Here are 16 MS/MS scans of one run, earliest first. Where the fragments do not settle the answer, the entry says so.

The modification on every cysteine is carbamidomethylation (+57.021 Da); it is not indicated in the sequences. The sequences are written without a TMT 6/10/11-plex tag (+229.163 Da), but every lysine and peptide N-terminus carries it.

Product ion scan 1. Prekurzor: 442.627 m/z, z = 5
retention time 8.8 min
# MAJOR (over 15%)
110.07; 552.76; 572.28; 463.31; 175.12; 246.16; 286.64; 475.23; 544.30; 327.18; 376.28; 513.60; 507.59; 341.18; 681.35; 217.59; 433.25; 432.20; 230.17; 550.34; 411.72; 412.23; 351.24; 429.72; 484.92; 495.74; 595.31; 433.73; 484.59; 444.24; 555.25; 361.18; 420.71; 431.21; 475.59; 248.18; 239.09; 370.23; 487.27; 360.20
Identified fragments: 175.12 = y1, 246.16 = y2, 361.18 = y3, 475.23 = y4, 572.28 = y5, 286.64 = y5++, 487.27 = b3, 544.30 = b4, 681.35 = b5, 341.18 = b5++, 484.59 = b12+++, 513.60 = b13+++, 555.25 = y5-NH3, 110.07 = imm(H), 230.17 = tag ion, 484.92 = b12+++ isotope
Best hit: GAEGHPGERPPHSVPNN[+0.9840]AR
Probability: 0.80
Could also be: GAEGHPGERPPHSVPN[+0.9840]NAR (prob. 0.15)
The doubt is over which residue is modified.
Protein match: N-alpha-acetyltransferase 30 (Naa30, D3ZWS6)

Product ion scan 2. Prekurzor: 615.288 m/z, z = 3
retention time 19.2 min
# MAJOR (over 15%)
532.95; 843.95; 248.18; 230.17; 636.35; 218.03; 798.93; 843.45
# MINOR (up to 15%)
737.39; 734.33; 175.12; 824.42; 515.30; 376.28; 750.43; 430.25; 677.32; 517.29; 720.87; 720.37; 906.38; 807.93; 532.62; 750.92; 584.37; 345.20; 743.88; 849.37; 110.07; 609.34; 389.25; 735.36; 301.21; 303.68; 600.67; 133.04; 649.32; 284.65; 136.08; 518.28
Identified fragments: 175.12 = y1, 636.35 = y5, 737.39 = y6, 824.42 = y7, 301.21 = b1, 430.25 = b2, 517.29 = b3, 677.32 = b4, 734.33 = b5, 849.37 = b6, 906.38 = b7, 720.37 = y6-NH3, 649.32 = a4, 133.04 = imm(C(cam)), 136.08 = imm(Y), 230.17 = tag ion
Best hit: AESCGN[+0.9840]GNSTGYQIR
Probability: 0.90
Intensity explained: 32%; Protein match: ATP-dependent DNA/RNA helicase DHX36 (Dhx36, D4A2Z8); Order not shown by the fragments: G11-I14

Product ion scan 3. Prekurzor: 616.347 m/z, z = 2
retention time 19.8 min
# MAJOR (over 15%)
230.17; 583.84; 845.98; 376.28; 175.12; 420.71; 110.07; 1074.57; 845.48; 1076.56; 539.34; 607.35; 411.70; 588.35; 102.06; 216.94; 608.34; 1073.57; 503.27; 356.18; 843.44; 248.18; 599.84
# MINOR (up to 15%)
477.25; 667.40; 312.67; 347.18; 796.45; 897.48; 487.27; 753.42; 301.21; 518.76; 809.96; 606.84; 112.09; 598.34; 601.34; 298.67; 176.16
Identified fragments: 175.12 = y1, 301.21 = b1, 843.44 = b6, 607.35 = precursor-H2O++, 102.06 = imm(E), 112.09 = imm(R-NH3), 230.17 = tag ion
Best hit: AVAN[+0.9840]EQLTR
Probability: 0.25
Could also be: AVANEQ[+0.9840]LTR (prob. 0.15); none of these (prob. 0.60)
The doubt is over which residue is modified.

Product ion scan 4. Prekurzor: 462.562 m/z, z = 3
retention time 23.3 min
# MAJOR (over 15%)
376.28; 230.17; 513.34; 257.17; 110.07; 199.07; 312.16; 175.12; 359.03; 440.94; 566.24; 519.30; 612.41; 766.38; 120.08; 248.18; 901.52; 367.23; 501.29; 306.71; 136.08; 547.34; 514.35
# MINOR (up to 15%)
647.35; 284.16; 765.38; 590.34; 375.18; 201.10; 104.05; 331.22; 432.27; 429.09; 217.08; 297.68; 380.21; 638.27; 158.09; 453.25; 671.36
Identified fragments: 175.12 = y1, 638.27 = y5, 331.22 = b1, 432.27 = b2, 519.30 = b3, 590.34 = b4, 647.35 = b5, 158.09 = y1-NH3, 375.18 = y2-H2O, 501.29 = b3-H2O, 104.05 = imm(M), 230.17 = tag ion
Best hit: TTSAGTGGMW[+31.9898]R
Probability: 0.65
Could also be: TTSAGTGGM[+31.9898]WR (prob. 0.20); none of these (prob. 0.15)
The doubt is over which residue is modified.
Protein match: Protein transport protein Sec61 subunit beta (Sec61b, F7F271)

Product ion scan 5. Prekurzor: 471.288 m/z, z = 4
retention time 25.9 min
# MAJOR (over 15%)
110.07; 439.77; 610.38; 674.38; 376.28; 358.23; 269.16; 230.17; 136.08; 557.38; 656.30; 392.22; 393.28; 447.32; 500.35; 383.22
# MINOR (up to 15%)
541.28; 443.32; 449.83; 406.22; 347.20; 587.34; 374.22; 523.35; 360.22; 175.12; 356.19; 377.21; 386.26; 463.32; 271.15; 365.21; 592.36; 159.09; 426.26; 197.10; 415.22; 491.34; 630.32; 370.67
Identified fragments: 175.12 = y1, 347.20 = y3, 541.28 = y5, 271.15 = y5++, 656.30 = y6, 393.28 = b3++, 449.83 = b4++, 500.35 = b5++, 557.38 = b6++, 491.34 = b5-H2O++, 110.07 = imm(H), 230.17 = tag ion
Best hit: KVVITNLN[+0.9840]GHTAR
Probability: 0.99
Intensity explained: 36%; Protein match: Elongator complex protein 2 (Elp2, Q496Z0); Order not shown by the fragments: K1-V3, G9-H10, T11-A12

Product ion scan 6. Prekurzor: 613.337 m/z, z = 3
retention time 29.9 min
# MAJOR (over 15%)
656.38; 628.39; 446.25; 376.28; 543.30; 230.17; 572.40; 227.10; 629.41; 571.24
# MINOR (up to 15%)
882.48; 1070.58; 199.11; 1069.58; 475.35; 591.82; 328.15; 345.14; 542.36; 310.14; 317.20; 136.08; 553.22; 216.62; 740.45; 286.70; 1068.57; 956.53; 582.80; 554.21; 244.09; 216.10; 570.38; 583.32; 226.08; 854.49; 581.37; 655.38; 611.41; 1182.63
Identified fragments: 376.28 = y1, 475.35 = y2, 572.40 = y3, 286.70 = y3++, 956.53 = y7, 1182.63 = y9, 591.82 = y9++, 317.20 = b1, 446.25 = b2, 543.30 = b3, 656.38 = b4, 882.48 = b6, 611.41 = y4-H2O, 740.45 = y5-H2O, 628.39 = a4, 199.11 = int EP-CO, 227.10 = int EP, 310.14 = int PET-H2O, 328.15 = int PET, 230.17 = tag ion
Best hit: SEPIPETN[-17.0265]EGPVK
Probability: 0.70
Could also be: none of these (prob. 0.30)

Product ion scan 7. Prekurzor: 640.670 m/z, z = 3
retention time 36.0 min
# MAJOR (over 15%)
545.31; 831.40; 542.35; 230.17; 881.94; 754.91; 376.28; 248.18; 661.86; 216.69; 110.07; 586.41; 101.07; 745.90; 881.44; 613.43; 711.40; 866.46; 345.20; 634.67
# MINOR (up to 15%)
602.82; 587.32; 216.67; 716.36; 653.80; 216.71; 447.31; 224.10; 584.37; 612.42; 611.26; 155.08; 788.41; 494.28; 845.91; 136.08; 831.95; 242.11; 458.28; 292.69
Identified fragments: none made
Best hit: unassigned

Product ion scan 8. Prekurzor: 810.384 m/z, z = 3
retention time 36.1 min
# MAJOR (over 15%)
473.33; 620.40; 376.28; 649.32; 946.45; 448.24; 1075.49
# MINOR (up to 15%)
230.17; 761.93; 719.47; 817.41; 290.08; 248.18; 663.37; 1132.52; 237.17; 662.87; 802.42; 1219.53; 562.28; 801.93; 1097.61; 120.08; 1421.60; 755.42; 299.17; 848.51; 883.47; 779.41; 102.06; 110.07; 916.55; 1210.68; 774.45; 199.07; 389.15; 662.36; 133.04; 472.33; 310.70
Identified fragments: 376.28 = y1, 473.33 = y2, 237.17 = y2++, 620.40 = y3, 310.70 = y3++, 719.47 = y4, 848.51 = y5, 448.24 = b1, 562.28 = b2, 649.32 = b3, 817.41 = b5, 946.45 = b6, 1075.49 = b7, 1132.52 = b8, 1219.53 = b9, 1421.60 = b11, 290.08 = int CE, 389.15 = int CEV, 102.06 = imm(E), 120.08 = imm(F), 133.04 = imm(C(cam)), 230.17 = tag ion
Best hit: W[+31.9898]NSPAEEGSSDCEVFPK
Probability: 0.90
Intensity explained: 78%; Protein match: Heat shock 70 kDa protein 4 (Hspa4, O88600); Order not shown by the fragments: P4-A5, S10-D11

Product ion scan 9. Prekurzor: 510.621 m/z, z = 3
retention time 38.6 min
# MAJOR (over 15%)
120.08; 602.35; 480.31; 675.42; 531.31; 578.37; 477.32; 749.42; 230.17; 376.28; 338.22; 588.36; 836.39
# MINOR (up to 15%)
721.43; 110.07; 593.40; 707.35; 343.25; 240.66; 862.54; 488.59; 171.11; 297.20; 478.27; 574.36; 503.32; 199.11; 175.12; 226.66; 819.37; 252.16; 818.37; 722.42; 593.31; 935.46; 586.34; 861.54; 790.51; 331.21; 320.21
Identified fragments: 175.12 = y1, 331.21 = y3, 593.31 = y5, 707.35 = y6, 836.39 = y7, 935.46 = y8, 343.25 = b1, 480.31 = b2, 240.66 = b2++, 593.40 = b3, 297.20 = b3++, 818.37 = y7-H2O, 819.37 = y7-NH3, 110.07 = imm(H), 120.08 = imm(F), 230.17 = tag ion
Best hit: LHLVENDFVGR picked at isotope +2
Probability: 0.90
Intensity explained: 41%; Protein match: Plakophilin-2 (Pkp2, F1M7L9); Order not shown by the fragments: D7-F8, V9-G10

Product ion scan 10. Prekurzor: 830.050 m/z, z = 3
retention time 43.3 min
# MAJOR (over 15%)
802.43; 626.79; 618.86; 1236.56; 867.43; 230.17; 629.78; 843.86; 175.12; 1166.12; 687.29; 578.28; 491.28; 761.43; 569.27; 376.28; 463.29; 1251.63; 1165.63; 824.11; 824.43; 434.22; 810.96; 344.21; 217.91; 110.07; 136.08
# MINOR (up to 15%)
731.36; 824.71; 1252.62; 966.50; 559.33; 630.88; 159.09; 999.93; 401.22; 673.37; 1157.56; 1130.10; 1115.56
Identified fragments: 175.12 = y1, 401.22 = y3, 1236.56 = y9, 687.29 = y10++, 843.86 = y13++, 344.21 = b1, 491.28 = b2, 802.43 = b5, 1115.56 = b8, 463.29 = a2, 136.08 = imm(Y), 159.09 = imm(W), 230.17 = tag ion
Best hit: NFPVDTPDDYETQQWPER and a sodium ion in place of a proton (+21.982 Da), position not fixed by the fragments
Probability: 0.40
Could also be: none of these (prob. 0.60)

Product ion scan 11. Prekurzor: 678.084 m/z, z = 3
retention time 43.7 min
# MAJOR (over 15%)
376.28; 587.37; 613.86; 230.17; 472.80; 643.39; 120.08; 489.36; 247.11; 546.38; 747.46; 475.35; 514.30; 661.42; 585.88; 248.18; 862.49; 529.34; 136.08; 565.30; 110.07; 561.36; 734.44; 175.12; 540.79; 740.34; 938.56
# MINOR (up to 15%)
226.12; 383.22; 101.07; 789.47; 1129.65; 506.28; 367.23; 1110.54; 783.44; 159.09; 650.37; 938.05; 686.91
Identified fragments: 376.28 = y1, 561.36 = y3, 747.46 = y5, 862.49 = y6, 472.80 = b4++, 529.34 = b5++, 585.88 = b6++, 643.39 = b7++, 686.91 = b8++, 101.07 = imm(Q), 230.17 = tag ion
Best hit: KLEDLLN[+0.9840]SVGQK
Probability: 0.99
Intensity explained: 38%; Protein match: Cytoplasmic dynein 2 heavy chain 1 (Dync2h1, Q9JJ79); Order not shown by the fragments: K1-D4, G10-Q11

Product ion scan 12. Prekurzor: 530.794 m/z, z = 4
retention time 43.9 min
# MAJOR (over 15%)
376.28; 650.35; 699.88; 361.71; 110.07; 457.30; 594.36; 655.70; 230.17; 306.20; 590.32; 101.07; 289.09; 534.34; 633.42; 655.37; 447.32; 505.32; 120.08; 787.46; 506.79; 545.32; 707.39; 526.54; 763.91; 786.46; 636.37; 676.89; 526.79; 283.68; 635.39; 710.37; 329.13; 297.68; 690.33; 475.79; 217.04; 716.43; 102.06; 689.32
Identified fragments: none made
Best hit: unidentified

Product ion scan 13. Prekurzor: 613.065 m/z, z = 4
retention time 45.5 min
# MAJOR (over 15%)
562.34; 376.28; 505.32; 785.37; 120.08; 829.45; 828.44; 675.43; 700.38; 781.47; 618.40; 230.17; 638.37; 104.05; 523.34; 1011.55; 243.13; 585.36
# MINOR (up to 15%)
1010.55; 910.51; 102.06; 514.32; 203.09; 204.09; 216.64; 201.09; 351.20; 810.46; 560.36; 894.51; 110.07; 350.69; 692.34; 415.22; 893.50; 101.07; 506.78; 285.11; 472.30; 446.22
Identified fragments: 376.28 = y1, 523.34 = y2, 638.37 = y3, 472.30 = b2, 692.34 = b9++, 785.37 = b11++, 101.07 = imm(Q), 102.06 = imm(E), 110.07 = imm(H), 120.08 = imm(F), 230.17 = tag ion
Best hit: IEW[+15.9949]LESHQDADIEDFK
Probability: 0.35
Could also be: none of these (prob. 0.65)

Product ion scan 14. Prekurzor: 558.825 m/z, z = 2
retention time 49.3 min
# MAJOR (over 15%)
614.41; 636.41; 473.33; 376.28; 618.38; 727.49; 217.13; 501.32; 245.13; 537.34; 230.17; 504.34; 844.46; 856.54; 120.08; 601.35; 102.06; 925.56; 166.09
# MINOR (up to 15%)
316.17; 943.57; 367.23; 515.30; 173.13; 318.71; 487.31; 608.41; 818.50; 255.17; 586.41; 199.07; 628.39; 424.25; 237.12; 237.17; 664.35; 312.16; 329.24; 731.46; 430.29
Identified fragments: 166.09 = y1, 237.12 = y2, 367.23 = b1, 424.25 = b2, 537.34 = b3, 636.41 = b4, 318.71 = b4++, 608.41 = a4, 316.17 = int PFA, 120.08 = imm(F), 230.17 = tag ion
Best hit: HGLVPFAF
Probability: 0.99
Intensity explained: 26%; Cleavage: one end was not made by the enzyme; Order not shown by the fragments: P5-F6

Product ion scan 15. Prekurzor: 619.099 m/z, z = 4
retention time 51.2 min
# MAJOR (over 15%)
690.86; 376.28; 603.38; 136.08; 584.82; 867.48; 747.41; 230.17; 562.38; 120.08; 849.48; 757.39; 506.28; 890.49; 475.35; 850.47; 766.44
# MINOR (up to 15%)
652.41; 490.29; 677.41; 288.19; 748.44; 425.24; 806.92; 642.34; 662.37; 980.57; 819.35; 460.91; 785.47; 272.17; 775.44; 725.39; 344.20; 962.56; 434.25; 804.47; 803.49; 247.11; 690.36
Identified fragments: 376.28 = y1, 475.35 = y2, 562.38 = y3, 677.41 = y4, 748.44 = y5, 642.34 = y10++, 690.86 = y11++, 747.41 = y12++, 490.29 = b2, 603.38 = b3, 766.44 = b4, 867.48 = b5, 980.57 = b6, 803.49 = b5-CH4SO, 849.48 = b5-H2O, 962.56 = b6-H2O, 136.08 = imm(Y), 230.17 = tag ion
Best hit: M[+15.9949]LIYTILPDGEVIADSVK and a sodium ion in place of a proton (+21.982 Da), position not fixed by the fragments
Probability: 0.90

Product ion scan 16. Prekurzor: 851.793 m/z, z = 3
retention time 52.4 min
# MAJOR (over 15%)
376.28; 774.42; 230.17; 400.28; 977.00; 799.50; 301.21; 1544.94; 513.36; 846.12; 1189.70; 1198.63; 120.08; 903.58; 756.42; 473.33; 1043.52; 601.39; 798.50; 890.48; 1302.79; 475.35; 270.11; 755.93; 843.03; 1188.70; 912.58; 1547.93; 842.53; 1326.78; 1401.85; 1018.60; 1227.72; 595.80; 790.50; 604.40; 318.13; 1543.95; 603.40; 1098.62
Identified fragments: 376.28 = y1, 473.33 = y2, 601.39 = y3, 755.93 = y11++, 890.48 = y14++, 774.42 = b5, 1043.52 = b8, 846.12 = precursor-NH3+++, 270.11 = int PGD, 120.08 = imm(F), 230.17 = tag ion
Best hit: ESLSQPGDFVLSVLNDQPK + a sodium ion in place of a proton (+21.982 Da) (site open)
Probability: 0.40
Could also be: none of these (prob. 0.60)

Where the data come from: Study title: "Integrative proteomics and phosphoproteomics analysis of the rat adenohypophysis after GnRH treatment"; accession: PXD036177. The analysed material came from Rattus norvegicus. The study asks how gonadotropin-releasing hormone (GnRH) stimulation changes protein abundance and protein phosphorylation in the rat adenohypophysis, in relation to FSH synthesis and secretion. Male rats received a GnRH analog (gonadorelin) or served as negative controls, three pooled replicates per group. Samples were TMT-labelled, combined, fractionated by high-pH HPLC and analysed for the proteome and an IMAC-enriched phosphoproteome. The sample: material: adenohypophysis; multiplexed conditions: negative control and GnRH (gonadorelin) treated. For digestion, trypsin was used. The peptide ions were fragmented by HCD; the mass spectrometer was Q Exactive HF.